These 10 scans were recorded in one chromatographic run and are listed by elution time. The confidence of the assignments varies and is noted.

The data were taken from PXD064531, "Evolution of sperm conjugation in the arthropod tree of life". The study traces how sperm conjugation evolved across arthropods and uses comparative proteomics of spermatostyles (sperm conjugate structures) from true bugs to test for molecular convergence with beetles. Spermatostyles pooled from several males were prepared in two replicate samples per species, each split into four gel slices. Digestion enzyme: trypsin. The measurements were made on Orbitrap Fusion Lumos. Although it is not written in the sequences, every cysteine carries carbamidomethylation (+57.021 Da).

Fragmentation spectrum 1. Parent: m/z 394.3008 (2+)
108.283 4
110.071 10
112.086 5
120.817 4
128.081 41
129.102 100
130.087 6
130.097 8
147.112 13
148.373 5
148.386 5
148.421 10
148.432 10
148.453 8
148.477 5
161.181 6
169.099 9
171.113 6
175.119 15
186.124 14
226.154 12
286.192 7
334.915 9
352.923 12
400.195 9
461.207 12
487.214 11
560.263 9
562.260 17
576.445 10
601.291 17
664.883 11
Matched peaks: no assignments
Top hit: not identified

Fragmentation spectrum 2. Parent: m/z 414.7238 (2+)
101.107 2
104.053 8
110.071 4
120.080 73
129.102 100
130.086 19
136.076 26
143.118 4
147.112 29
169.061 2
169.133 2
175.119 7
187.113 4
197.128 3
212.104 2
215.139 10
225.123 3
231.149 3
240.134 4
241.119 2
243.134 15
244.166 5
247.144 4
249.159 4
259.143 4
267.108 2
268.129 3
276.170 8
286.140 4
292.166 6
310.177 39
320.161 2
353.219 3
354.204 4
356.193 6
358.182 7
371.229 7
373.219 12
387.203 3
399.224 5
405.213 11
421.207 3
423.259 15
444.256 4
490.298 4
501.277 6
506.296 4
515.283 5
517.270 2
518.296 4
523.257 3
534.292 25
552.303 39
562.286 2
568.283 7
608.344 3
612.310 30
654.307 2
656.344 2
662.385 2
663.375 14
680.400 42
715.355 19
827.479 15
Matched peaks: no assignments
Top hit: unknown

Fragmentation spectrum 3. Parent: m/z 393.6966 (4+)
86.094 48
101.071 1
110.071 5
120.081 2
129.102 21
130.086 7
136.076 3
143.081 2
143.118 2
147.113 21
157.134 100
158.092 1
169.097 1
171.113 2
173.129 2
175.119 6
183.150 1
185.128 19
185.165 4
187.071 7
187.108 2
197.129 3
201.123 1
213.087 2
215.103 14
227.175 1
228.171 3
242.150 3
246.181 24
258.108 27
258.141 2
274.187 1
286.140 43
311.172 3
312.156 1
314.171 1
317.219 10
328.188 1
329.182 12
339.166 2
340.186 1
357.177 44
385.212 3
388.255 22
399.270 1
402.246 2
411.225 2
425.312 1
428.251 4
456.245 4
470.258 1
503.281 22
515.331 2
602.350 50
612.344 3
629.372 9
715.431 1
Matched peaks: no assignments
Top hit: none found

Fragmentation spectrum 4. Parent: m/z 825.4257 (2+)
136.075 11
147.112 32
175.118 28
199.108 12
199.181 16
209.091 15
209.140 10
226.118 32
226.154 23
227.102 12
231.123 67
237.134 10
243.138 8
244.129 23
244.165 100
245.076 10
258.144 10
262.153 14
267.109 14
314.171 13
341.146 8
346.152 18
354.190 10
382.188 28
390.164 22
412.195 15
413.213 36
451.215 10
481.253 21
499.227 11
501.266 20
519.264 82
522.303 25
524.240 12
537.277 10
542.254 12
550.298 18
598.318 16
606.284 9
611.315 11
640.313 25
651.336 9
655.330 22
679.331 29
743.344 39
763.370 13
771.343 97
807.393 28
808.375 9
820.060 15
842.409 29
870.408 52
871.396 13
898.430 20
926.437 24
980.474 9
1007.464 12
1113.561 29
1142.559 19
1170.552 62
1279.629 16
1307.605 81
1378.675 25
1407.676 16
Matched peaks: [(147.112, "y(1)"), (244.165, "y(2)"), (1113.561, "y(9)"), (537.277, "b(5)"), (763.370, "b(7)"), (382.188, "b(7)++"), (926.437, "b(8)"), (1170.552, "b(10)"), (1307.605, "b(11)"), (226.154, "y(2)-H2O"), (519.264, "b(5)-H2O"), (244.129, "a(3)"), (1142.559, "a(10)"), (390.164, "internal-PEY"), (481.253, "internal-PFHV"), (771.343, "internal-PEYPFH"), (136.075, "imm. Y")]
Top hit: GVDKHPEYPFHVPK [85%]
PTMs: none | Molecular formula: C78H112N20O20 | Calculated monoisotopic mass: 1648.8362 Da | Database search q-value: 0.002 | Residues the ladder does not order: G1-H5, P6-E7, P9-F10

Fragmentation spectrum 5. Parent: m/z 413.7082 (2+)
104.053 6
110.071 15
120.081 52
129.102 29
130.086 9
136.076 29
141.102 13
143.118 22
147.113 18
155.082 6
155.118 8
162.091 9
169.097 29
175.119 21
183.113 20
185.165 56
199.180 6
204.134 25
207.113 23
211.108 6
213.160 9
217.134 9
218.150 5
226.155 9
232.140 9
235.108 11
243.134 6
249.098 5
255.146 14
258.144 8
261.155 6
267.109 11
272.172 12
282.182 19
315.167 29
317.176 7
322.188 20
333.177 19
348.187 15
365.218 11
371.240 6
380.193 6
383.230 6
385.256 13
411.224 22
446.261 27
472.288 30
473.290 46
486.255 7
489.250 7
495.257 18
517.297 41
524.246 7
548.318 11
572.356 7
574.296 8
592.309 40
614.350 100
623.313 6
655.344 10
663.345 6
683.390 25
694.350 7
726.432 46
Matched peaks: [(147.113, "y(1)"), (261.155, "y(2)"), (348.187, "y(3)"), (495.257, "y(4)"), (592.309, "y(5)"), (235.108, "b(2)"), (129.102, "y(1)-H2O"), (130.086, "y(1)-NH3"), (574.296, "y(5)-H2O"), (207.113, "a(2)"), (120.081, "imm. F")]
Top hit: FSPFSNK [85%]
PTMs: none | Molecular formula: C39H55N9O11 | Calculated monoisotopic mass: 825.4021 Da | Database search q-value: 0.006 | Residues the ladder does not order: F1-S2

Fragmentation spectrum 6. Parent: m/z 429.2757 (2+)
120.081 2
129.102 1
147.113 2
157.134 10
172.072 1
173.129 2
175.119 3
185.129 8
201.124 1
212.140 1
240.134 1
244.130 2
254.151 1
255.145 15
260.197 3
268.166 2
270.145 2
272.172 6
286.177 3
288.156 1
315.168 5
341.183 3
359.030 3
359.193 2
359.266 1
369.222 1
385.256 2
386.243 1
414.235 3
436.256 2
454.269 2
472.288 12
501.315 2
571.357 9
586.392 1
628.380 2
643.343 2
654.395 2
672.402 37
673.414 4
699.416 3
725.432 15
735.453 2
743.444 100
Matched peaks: [(147.113, "y(1)"), (260.197, "y(2)"), (359.266, "y(3)"), (586.392, "y(6)"), (185.129, "b(2)"), (129.102, "y(1)-H2O"), (254.151, "b(3)-H2O"), (157.134, "a(2)")]
Top hit: LASGVAVLK [80%]

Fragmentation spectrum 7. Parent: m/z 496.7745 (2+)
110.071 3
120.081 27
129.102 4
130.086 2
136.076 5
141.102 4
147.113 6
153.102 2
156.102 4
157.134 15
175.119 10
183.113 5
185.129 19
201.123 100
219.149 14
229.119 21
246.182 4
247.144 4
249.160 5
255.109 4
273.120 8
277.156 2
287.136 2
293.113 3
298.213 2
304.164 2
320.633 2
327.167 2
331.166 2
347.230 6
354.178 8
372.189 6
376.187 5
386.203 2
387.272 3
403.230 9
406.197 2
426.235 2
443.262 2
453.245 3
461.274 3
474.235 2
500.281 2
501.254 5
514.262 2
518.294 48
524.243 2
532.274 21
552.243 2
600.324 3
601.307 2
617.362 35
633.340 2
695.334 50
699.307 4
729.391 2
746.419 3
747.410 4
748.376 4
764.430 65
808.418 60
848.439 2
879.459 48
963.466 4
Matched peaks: [(175.119, "y(1)"), (304.164, "y(2)"), (403.230, "y(3)"), (532.274, "y(4)"), (695.334, "y(5)"), (808.418, "y(6)"), (879.459, "y(7)"), (185.129, "b(2)"), (298.213, "b(3)"), (461.274, "b(4)"), (287.136, "y(2)-NH3"), (386.203, "y(3)-NH3"), (514.262, "y(4)-H2O"), (443.262, "b(4)-H2O"), (157.134, "a(2)"), (406.197, "internal-LYE"), (136.076, "imm. Y")]
Top hit: IALYEVER [98%]
PTMs: none | Molecular formula: C45H73N11O14 | Calculated monoisotopic mass: 991.5338 Da | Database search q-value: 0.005 | Residues the ladder does not order: none
Likely interfering peptide: DIFVGNTVK/2 at m/z 496.77, with y(1) 147.113, b(2) 229.119, y(2) 246.182, y(3) 347.230, b(3) 376.187, y(5) 518.294, y(6) 617.362, y(7) 764.430

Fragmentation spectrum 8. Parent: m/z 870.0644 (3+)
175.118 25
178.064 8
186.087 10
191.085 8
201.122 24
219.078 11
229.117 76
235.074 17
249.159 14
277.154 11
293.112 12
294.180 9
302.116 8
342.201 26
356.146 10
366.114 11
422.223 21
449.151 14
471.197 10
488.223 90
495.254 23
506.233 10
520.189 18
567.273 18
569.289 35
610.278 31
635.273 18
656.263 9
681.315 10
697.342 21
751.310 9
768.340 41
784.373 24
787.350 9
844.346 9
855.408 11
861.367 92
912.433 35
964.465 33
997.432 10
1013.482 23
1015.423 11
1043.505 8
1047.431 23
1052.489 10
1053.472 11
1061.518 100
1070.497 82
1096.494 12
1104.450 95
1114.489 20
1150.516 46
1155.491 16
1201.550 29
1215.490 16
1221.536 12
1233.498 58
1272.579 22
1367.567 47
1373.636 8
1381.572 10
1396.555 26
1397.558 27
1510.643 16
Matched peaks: no assignments
Top hit: no peptide assigned

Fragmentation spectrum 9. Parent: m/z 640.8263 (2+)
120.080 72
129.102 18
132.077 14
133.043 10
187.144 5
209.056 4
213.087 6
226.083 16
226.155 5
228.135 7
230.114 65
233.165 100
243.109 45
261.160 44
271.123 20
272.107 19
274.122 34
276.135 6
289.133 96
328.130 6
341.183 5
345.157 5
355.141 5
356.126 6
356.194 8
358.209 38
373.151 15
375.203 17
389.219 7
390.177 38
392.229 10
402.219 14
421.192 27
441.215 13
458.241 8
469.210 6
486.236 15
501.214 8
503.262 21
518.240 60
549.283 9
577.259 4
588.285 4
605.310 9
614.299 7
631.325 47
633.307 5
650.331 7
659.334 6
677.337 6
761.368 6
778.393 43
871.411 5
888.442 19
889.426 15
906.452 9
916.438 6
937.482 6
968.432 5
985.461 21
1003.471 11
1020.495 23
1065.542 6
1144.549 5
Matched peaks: no assignments
Top hit: not identified

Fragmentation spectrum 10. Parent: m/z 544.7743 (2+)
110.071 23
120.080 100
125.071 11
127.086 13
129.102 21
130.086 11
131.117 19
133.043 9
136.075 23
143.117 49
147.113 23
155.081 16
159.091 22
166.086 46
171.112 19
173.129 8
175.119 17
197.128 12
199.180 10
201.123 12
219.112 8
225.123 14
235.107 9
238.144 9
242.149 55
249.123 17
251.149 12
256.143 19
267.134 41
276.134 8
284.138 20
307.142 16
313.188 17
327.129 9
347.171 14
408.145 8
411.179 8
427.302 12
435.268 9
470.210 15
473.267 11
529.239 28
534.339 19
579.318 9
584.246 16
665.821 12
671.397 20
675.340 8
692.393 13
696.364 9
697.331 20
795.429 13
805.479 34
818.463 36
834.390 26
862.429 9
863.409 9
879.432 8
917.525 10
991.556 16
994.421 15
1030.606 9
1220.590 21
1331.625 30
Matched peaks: [(166.086, "y(1)"), (267.134, "y(2)"), (242.149, "b(2)"), (313.188, "b(3)"), (675.340, "b(6)"), (249.123, "y(2)-H2O"), (225.123, "b(2)-NH3"), (347.171, "internal-QAF"), (120.080, "imm. F")]
Top hit: LQAFQSFTF [75%]